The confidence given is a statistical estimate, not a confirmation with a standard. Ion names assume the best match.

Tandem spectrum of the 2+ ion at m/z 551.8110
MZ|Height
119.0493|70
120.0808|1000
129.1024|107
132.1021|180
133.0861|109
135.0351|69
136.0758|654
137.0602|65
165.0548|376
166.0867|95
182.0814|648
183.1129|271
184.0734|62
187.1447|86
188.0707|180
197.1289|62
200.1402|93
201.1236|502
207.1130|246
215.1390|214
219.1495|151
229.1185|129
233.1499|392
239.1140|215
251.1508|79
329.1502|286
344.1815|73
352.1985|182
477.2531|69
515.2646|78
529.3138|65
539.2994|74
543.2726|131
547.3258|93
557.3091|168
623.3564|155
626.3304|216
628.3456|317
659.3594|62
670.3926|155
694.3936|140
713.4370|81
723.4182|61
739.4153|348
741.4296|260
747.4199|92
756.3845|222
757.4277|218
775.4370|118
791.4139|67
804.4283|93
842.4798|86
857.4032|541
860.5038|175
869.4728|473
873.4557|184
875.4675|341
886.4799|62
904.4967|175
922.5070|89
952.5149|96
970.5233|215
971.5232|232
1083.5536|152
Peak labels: 136.0758 = immonium Y, 233.1499 = y2, 628.3456 = b5, 741.4296 = b6, 971.5232 = b8, 239.1140 = b2, 215.1390 = y2-H2O, 352.1985 = b3, 132.1021 = y1, 713.4370 = a6, 515.2646 = b4, 344.1815 = y3-H2O, 723.4182 = b6-H2O
Best hit: THIYLLETI (0.99)
PTMs: none
Calculated monoisotopic mass: 1101.6070 Da
Intensity explained: 23%
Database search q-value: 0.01
Further peaks fit a co-eluting peptide: EVAKFLSFY (2+, m/z 552.29): 182.0814 = y1, 229.1185 = b2, 329.1502 = y2, 775.4370 = b7, 804.4283 = y6, 875.4675 = y7, 922.5070 = b8

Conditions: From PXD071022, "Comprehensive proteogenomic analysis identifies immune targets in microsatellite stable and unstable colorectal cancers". Taxonomy: Homo sapiens. Recorded for this sample: material: primary tumor tissue (colon); clinical group: colorectal adenocarcinoma; extract: HLA class I peptides (W6/32 immunoprecipitation). Undigested sample; no protease applied. The data come from Orbitrap Ascend.